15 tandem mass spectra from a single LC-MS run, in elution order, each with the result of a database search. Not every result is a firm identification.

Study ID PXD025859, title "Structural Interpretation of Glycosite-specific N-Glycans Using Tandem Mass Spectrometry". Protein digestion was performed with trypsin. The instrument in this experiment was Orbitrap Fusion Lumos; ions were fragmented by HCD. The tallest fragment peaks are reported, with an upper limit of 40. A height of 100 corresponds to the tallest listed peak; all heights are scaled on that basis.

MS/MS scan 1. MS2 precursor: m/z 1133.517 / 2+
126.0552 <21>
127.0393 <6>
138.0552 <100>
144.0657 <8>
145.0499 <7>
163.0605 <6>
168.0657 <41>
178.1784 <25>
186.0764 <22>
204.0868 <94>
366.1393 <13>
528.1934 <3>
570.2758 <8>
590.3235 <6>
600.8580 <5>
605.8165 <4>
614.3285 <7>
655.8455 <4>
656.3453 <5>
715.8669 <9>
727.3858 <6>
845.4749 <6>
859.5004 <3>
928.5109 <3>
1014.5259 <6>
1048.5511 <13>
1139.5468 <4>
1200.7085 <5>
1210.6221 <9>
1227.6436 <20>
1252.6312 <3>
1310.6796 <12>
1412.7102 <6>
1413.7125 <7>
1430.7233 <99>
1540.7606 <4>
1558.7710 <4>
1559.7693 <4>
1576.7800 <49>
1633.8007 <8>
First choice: VN[Glycan:HexNAc2Hex3Fuc1]SSLHSQISR
Certainty: good, 90%
Runners-up: -
Explained intensity: 74%
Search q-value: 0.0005
Protein: Laminin subunit gamma-1 (Lamc1, P02468)
What each peak is:
138.0552	oxonium HexNAc fragment
1430.7233	Y1
204.0868	oxonium HexNAc
1576.7800	Y1+Fuc
168.0657	oxonium HexNAc-2H2O
186.0764	oxonium HexNAc-H2O
1227.6436	Y0
366.1393	oxonium HexHexNAc
715.8669	Y1++
1633.8007	Y2
144.0657	oxonium HexNAc fragment
614.3285	Y0++
727.3858	y(6)
590.3235	y(5)
1014.5259	y(9)
528.1934	oxonium Hex2HexNAc

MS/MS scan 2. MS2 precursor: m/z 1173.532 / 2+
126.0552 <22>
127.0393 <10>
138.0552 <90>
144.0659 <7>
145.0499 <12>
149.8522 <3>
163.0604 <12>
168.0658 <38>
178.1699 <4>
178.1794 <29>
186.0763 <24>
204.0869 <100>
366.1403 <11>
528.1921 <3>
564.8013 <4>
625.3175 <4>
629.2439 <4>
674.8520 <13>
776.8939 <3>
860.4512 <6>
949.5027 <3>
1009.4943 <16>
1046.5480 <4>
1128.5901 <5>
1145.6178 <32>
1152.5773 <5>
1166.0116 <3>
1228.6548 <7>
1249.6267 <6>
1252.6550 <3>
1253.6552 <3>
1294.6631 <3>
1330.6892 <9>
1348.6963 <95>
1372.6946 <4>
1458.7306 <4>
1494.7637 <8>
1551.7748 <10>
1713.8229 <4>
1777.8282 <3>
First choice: VPGN[Glycan:HexNAc2Hex4Fuc1]QTSTTLK
Certainty: good, 90%
Runners-up: -
Explained intensity: 71%
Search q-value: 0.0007
What each peak is:
204.0869	oxonium HexNAc
1348.6963	Y1
138.0552	oxonium HexNAc fragment
168.0658	oxonium HexNAc-2H2O
1145.6178	Y0
186.0763	oxonium HexNAc-H2O
674.8520	Y1++
366.1403	oxonium HexHexNAc
1551.7748	Y2
1494.7637	Y1+Fuc
144.0659	oxonium HexNAc fragment
1046.5480	y(10)
1713.8229	Y3
528.1921	oxonium Hex2HexNAc
949.5027	y(9)

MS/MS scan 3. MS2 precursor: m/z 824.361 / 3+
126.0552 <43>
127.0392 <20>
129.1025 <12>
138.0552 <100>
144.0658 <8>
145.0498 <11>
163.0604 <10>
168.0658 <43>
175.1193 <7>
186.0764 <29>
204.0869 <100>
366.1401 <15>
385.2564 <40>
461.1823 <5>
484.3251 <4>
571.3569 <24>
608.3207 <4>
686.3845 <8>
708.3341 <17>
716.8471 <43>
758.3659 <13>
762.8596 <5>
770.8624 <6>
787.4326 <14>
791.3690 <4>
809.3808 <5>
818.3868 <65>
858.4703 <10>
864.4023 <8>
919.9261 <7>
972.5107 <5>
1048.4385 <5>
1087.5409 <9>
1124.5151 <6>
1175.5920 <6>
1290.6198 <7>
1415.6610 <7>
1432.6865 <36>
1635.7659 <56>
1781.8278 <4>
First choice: GC[Carbamidomethyl]KDN[Glycan:HexNAc2Hex3Fuc1]ATDSVPLR
Certainty: good, 90%
Runners-up: -
Explained intensity: 78%
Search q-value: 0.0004
Protein: Prolow-density lipoprotein receptor-related protein 1 (Lrp1, Q91ZX7)
What each peak is:
138.0552	oxonium HexNAc fragment
204.0869	oxonium HexNAc
818.3868	Y1++
1635.7659	Y1
168.0658	oxonium HexNAc-2H2O
716.8471	Y0++
385.2564	y(3)
1432.6865	Y0
186.0764	oxonium HexNAc-H2O
571.3569	y(5)
366.1401	oxonium HexHexNAc
787.4326	y(7)
858.4703	y(8)
1087.5409	y(10)
144.0658	oxonium HexNAc fragment
686.3845	y(6)
919.9261	Y2++
175.1193	y(1)
972.5107	y(9)
461.1823	b(4)
1048.4385	b(10)
608.3207	y(11)++
1781.8278	Y1+Fuc
484.3251	y(4)

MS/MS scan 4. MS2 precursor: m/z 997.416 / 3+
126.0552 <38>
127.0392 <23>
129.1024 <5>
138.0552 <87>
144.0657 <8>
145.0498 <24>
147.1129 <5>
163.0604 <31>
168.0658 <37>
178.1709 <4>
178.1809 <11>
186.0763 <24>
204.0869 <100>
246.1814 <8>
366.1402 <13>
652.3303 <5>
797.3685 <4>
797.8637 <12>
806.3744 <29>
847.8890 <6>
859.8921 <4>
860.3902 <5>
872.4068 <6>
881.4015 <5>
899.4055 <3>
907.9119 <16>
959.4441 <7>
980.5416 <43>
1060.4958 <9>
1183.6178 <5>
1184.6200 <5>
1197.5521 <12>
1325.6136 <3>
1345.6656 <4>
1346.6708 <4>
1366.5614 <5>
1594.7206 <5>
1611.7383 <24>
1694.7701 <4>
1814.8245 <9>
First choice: N[Glycan:HexNAc2Hex6]ATQHTSGYFGSDVK
Certainty: good, 90%
Runners-up: -
Explained intensity: 62%
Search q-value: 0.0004
Protein: Cadherin EGF LAG seven-pass G-type receptor 2 (Celsr2, Q9R0M0)
What each peak is:
204.0869	oxonium HexNAc
138.0552	oxonium HexNAc fragment
168.0658	oxonium HexNAc-2H2O
806.3744	Y0++
186.0763	oxonium HexNAc-H2O
1611.7383	Y0
907.9119	Y1++
366.1402	oxonium HexHexNAc
1197.5521	y(11)
1060.4958	y(10)
1814.8245	Y1
246.1814	y(2)
144.0657	oxonium HexNAc fragment
959.4441	y(9)
147.1129	y(1)
1366.5614	b(13)
652.3303	y(6)
129.1024	y(1)-H2O
1325.6136	y(12)

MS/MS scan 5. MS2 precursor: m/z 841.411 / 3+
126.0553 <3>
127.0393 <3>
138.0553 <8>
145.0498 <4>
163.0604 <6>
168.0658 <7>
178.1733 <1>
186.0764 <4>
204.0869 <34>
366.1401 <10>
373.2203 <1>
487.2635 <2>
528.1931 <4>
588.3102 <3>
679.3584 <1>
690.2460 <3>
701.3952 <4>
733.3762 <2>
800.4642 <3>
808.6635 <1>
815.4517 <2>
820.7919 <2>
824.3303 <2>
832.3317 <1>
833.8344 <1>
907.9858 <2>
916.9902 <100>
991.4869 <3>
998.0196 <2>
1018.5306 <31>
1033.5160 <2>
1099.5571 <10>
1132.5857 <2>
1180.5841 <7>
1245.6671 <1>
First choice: GKAN[Glycan:HexNAc2Hex3]STGTLVITNPTR
Certainty: good, 90%
Runners-up: -
Explained intensity: 85%
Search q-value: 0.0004
Protein: Contactin-1 (Cntn1, P12960)
What each peak is:
916.9902	Y1++
204.0869	oxonium HexNAc
1018.5306	Y2++
366.1401	oxonium HexHexNAc
1099.5571	Y3++
138.0553	oxonium HexNAc fragment
1180.5841	Y4++
168.0658	oxonium HexNAc-2H2O
186.0764	oxonium HexNAc-H2O
701.3952	y(6)
528.1931	oxonium Hex2HexNAc
588.3102	y(5)
800.4642	y(7)
815.4517	Y0++
733.3762	Y3+++
487.2635	y(4)
679.3584	Y2+++
373.2203	y(3)

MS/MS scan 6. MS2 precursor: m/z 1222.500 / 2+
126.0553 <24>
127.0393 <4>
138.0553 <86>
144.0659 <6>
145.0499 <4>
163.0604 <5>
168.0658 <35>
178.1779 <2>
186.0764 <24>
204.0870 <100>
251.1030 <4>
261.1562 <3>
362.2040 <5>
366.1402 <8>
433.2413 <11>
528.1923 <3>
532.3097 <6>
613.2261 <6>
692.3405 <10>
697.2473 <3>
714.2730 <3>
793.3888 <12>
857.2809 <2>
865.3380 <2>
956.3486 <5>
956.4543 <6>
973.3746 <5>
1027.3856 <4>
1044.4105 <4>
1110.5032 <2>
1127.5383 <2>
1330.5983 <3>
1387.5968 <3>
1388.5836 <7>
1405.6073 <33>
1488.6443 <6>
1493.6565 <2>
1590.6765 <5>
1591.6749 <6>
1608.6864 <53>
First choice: DYGN[Glycan:HexNAc2Hex3Fuc1]YTC[Carbamidomethyl]VATNK
Certainty: good, 90%
Runners-up: -
Explained intensity: 85%
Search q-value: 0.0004
What each peak is:
204.0870	oxonium HexNAc
138.0553	oxonium HexNAc fragment
1608.6864	Y1
168.0658	oxonium HexNAc-2H2O
1405.6073	Y0
186.0764	oxonium HexNAc-H2O
793.3888	y(7)
433.2413	y(4)
692.3405	y(6)
366.1402	oxonium HexHexNAc
144.0659	oxonium HexNAc fragment
956.4543	y(8)
613.2261	b(5)
532.3097	y(5)
362.2040	y(3)
956.3486	b(8)-NH3
973.3746	b(8)
251.1030	a(2)
1044.4105	b(9)
1027.3856	b(9)-NH3
528.1923	oxonium Hex2HexNAc
714.2730	b(6)
697.2473	b(6)-NH3
261.1562	y(2)
857.2809	b(7)-NH3

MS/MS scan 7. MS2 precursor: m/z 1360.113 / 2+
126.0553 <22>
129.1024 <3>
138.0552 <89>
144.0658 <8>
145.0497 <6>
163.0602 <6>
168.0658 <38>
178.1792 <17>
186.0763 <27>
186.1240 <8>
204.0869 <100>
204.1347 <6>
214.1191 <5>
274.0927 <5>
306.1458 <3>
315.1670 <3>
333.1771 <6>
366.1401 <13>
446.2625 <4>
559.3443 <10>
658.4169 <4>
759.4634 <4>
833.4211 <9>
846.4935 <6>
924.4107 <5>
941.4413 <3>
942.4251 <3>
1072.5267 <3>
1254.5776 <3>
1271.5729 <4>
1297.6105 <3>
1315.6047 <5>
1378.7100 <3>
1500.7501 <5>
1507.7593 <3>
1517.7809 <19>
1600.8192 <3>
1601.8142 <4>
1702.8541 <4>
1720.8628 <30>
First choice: NVETNNSTVLIEGK plus an N-glycan near 1200 Da; its composition is open, taking the precursor as the M+1 isotope peak
Certainty: good, 90%
Runners-up: -
What each peak is:
204.0869	oxonium HexNAc
138.0552	oxonium HexNAc fragment
168.0658	oxonium HexNAc-2H2O
1720.8628	Y1
186.0763	oxonium HexNAc-H2O
1517.7809	Y0
366.1401	oxonium HexHexNAc
559.3443	y(5)
144.0658	oxonium HexNAc fragment
186.1240	a(2)
333.1771	y(3)
204.1347	y(2)
846.4935	y(8)
214.1191	b(2)
446.2625	y(4)
759.4634	y(7)
658.4169	y(6)
315.1670	a(3)
942.4251	b(9)-NH3
941.4413	b(9)-H2O
1072.5267	b(10)
129.1024	y(1)-H2O

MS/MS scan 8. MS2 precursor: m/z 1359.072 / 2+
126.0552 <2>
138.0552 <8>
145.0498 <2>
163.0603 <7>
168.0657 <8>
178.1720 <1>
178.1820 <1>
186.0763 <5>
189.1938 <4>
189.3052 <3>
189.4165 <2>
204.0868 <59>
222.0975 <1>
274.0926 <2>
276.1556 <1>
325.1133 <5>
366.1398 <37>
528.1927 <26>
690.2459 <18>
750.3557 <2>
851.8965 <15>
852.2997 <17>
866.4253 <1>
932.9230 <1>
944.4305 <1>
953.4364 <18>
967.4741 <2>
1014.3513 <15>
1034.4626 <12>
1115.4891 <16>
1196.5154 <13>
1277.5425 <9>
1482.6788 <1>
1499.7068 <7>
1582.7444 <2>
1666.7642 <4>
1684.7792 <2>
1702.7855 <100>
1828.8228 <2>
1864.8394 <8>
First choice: SISN[Glycan:HexNAc2Hex5]MTSQEFVEK picked at isotope +1
Certainty: good, 90%
Runners-up: -
Explained intensity: 75%
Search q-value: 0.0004
What each peak is:
1702.7855	Y1
204.0868	oxonium HexNAc
366.1398	oxonium HexHexNAc
528.1927	oxonium Hex2HexNAc
953.4364	Y2++
1115.4891	Y4++
851.8965	Y1++
1196.5154	Y5++
1034.4626	Y3++
168.0657	oxonium HexNAc-2H2O
138.0552	oxonium HexNAc fragment
1499.7068	Y0
186.0763	oxonium HexNAc-H2O
967.4741	y(8)
750.3557	Y0++
276.1556	y(2)
866.4253	y(7)

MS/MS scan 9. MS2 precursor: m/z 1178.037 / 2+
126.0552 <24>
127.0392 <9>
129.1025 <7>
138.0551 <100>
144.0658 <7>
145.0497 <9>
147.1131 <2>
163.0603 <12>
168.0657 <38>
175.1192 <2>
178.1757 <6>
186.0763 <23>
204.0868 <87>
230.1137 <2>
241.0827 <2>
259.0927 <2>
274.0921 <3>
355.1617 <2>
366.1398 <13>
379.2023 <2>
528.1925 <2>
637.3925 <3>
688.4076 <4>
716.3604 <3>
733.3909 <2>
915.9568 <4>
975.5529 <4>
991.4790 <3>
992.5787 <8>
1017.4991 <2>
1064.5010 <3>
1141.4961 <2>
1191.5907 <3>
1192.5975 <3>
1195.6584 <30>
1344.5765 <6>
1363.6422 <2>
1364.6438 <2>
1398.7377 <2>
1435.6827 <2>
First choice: QN[Glycan:HexNAc2Hex5Fuc1]ITYLLK
Certainty: good, 90%
Runners-up: -
Explained intensity: 74%
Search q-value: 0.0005
What each peak is:
138.0551	oxonium HexNAc fragment
204.0868	oxonium HexNAc
168.0657	oxonium HexNAc-2H2O
1195.6584	Y1
186.0763	oxonium HexNAc-H2O
366.1398	oxonium HexHexNAc
992.5787	Y0
129.1025	y(1)-H2O
144.0658	oxonium HexNAc fragment
716.3604	b(6)-NH3
637.3925	y(5)
1398.7377	Y2
147.1131	y(1)
733.3909	b(6)
528.1925	oxonium Hex2HexNAc

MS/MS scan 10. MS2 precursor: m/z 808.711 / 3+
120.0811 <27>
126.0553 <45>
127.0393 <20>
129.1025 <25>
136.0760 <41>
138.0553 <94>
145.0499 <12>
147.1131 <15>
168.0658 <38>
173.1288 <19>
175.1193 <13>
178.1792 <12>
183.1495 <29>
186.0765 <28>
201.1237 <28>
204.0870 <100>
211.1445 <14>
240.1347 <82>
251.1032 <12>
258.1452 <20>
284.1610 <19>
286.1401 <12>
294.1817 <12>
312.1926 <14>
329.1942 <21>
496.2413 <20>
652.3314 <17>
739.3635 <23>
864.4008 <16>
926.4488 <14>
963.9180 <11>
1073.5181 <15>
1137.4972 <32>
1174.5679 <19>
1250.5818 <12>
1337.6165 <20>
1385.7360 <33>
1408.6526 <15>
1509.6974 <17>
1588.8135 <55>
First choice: no reliable match

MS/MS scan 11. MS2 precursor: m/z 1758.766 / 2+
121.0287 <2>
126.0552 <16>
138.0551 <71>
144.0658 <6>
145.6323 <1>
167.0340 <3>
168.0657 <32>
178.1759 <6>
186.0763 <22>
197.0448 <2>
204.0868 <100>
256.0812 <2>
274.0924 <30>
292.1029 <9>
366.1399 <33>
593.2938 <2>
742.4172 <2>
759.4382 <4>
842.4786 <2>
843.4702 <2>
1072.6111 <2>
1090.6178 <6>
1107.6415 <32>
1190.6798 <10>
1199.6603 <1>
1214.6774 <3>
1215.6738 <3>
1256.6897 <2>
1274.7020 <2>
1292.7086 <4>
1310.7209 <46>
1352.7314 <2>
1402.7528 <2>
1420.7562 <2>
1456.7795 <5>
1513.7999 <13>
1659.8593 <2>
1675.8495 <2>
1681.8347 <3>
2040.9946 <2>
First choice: none found

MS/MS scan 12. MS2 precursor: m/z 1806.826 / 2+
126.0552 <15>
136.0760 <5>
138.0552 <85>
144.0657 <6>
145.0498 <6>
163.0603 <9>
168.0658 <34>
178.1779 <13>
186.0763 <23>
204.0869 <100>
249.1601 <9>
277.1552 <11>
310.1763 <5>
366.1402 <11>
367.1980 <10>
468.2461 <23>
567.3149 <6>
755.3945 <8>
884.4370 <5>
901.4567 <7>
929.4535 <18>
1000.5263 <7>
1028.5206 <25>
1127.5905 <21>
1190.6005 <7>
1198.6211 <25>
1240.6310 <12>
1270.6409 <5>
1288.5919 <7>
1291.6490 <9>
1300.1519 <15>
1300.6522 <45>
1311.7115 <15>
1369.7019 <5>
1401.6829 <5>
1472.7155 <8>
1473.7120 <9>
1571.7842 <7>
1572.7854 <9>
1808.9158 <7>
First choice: YIITWDHVVALSN[Glycan:HexNAc2Hex5]ESTVTGYK
Certainty: good, 90%
Runners-up: -
Explained intensity: 73%
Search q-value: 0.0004
What each peak is:
204.0869	oxonium HexNAc
138.0552	oxonium HexNAc fragment
168.0658	oxonium HexNAc-2H2O
1198.6211	b(10)
1028.5206	b(8)
186.0763	oxonium HexNAc-H2O
468.2461	y(4)
1127.5905	b(9)
929.4535	b(7)
1300.1519	Y1++
1311.7115	b(11)
366.1402	oxonium HexHexNAc
277.1552	b(2)
367.1980	y(3)
249.1601	a(2)
755.3945	y(7)
901.4567	a(7)
1000.5263	a(8)
567.3149	y(5)
144.0657	oxonium HexNAc fragment
136.0760	Imm-Y
1401.6829	Y2++
884.4370	y(8)
310.1763	y(2)

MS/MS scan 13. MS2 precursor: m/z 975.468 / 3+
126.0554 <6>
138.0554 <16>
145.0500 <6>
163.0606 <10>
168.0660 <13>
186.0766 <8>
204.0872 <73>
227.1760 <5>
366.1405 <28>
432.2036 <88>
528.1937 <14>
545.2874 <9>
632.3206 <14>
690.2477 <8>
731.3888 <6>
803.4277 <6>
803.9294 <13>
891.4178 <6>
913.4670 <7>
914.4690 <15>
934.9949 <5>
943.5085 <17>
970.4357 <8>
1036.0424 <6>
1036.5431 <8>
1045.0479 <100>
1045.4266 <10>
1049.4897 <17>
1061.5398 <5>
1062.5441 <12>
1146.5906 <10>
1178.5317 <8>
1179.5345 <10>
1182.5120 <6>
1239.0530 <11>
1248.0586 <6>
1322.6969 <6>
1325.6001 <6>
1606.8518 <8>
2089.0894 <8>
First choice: not identified

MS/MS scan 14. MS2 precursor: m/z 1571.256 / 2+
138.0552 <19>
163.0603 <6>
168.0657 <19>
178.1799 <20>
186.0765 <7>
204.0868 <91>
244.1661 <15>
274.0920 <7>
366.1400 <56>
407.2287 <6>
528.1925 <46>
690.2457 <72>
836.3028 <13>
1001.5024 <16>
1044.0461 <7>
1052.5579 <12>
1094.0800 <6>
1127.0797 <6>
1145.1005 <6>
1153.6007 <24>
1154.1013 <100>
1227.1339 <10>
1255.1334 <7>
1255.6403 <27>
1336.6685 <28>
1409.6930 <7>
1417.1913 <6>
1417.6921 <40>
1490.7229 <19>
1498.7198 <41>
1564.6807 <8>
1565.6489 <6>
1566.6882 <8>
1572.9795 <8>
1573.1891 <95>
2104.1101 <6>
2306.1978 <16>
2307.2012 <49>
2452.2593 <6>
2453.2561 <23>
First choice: no confident match

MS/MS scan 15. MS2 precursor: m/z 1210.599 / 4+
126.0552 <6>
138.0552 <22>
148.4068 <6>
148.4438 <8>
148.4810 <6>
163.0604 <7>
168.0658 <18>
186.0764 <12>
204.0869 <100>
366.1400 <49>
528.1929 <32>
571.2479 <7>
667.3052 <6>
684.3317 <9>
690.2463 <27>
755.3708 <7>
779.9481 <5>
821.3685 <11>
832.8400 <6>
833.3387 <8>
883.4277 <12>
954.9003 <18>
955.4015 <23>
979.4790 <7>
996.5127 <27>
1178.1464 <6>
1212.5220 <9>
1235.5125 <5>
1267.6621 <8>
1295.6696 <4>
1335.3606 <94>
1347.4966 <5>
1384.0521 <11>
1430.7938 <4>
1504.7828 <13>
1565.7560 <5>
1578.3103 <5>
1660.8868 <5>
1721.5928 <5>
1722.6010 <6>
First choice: NNEGGVIAQLPSDVTSFN[Glycan:HexNAc2Hex3Fuc1]QTGLKPGEEYIVNVVALK
Certainty: good, 90%
Runners-up: -
Explained intensity: 70%
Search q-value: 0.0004
What each peak is:
204.0869	oxonium HexNAc
1335.3606	Y1+++
366.1400	oxonium HexHexNAc
528.1929	oxonium Hex2HexNAc
996.5127	b(10)
138.0552	oxonium HexNAc fragment
168.0658	oxonium HexNAc-2H2O
883.4277	b(9)
186.0764	oxonium HexNAc-H2O
1384.0521	Y1+Fuc+++
684.3317	b(7)
1267.6621	Y0+++
571.2479	b(6)
979.4790	b(10)-NH3
755.3708	b(8)
667.3052	b(7)-NH3
1565.7560	b(16)-NH3
779.9481	y(14)++
1430.7938	y(13)